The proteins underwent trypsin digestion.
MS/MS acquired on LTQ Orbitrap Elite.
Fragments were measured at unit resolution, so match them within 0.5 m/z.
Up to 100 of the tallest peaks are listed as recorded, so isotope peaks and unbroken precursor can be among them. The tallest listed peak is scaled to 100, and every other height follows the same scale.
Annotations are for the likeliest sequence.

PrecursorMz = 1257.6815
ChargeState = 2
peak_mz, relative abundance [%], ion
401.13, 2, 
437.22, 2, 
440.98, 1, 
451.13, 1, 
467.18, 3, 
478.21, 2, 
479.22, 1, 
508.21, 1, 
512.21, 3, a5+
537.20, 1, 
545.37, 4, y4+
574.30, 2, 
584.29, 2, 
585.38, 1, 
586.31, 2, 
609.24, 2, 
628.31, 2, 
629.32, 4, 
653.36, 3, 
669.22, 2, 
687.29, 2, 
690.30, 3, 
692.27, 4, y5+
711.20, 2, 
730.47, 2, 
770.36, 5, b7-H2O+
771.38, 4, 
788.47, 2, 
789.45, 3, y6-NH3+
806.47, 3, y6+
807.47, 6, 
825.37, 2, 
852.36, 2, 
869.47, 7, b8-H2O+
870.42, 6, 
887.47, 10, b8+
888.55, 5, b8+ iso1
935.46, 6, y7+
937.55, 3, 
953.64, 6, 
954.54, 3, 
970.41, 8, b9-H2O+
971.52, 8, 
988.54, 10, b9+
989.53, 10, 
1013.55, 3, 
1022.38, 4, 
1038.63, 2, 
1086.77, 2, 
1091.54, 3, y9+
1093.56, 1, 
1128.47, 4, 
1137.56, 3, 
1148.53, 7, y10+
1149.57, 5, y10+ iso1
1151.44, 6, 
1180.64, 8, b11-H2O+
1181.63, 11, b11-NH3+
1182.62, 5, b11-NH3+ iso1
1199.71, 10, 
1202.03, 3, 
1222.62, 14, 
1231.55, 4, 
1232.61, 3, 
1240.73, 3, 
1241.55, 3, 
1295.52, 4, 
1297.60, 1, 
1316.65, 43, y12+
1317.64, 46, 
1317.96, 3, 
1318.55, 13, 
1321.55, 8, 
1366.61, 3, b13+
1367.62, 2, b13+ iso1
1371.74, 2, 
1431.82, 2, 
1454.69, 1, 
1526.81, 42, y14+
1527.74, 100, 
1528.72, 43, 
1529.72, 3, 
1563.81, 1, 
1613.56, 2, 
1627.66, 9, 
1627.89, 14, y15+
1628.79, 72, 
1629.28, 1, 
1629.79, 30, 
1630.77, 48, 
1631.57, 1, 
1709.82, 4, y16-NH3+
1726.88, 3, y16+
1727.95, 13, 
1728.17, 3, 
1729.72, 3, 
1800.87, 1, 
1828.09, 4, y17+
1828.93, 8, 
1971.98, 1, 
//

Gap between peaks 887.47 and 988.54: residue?
The peaks are 101.07 apart, matching threonine (T) with residue mass 101.05.

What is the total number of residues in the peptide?
Number of residues: 23.

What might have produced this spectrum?
* LQQIGFTVTPLPAGGVENFWAIR (confident)

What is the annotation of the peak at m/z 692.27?
The m/z 692.27 peak is y5+, meaning the last 5 residues (FWAIR), charge 1+.